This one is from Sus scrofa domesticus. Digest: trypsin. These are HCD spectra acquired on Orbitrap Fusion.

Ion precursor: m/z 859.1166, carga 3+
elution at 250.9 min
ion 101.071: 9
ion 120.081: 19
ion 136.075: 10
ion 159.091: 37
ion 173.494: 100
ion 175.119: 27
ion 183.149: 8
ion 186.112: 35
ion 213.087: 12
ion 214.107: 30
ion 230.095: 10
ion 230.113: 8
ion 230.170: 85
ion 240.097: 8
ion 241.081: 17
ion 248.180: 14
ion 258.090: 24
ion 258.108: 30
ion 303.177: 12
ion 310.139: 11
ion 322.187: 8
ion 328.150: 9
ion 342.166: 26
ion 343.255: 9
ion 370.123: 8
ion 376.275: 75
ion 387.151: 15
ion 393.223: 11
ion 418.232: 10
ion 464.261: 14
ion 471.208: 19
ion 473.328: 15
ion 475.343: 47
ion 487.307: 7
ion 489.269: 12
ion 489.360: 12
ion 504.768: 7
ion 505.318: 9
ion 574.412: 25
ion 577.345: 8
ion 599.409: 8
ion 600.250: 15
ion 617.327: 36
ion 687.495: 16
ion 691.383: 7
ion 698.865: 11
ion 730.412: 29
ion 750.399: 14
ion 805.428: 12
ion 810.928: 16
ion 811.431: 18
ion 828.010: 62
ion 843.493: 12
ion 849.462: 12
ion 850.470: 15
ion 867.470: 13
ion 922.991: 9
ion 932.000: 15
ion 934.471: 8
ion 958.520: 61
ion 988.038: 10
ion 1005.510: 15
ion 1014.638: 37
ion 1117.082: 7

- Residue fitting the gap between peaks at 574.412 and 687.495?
  The step is 113.083; leucine or isoleucine (L/I) has residue mass 113.084 and matches it.

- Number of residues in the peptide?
  It has 18 residues.

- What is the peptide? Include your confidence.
  [TMT6plex]-GMAQILDPC[Carbamidomethyl]WC[Carbamidomethyl]PTELVVK[TMT6plex] (90%)

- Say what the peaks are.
  230.170 tag ion, 376.275 y1, 958.520 b7, 475.343 y2, 159.091 imm. W, 1014.638 y7, 617.327 b4, 730.412 b5, 574.412 y3, 687.495 y4, 489.269 b3, 843.493 b6, 310.139 internal-PTE-H2O, 418.232 b2, 101.071 imm. Q, 328.150 internal-PTE

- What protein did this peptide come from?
  Trans-1,2-dihydrobenzene-1,2-diol dehydrogenase (DHDH, Q9TV69), residues 245 to 262 (other genes whose proteins hold it: 2).

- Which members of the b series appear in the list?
  b2, b3, b4, b5, b6 and b7.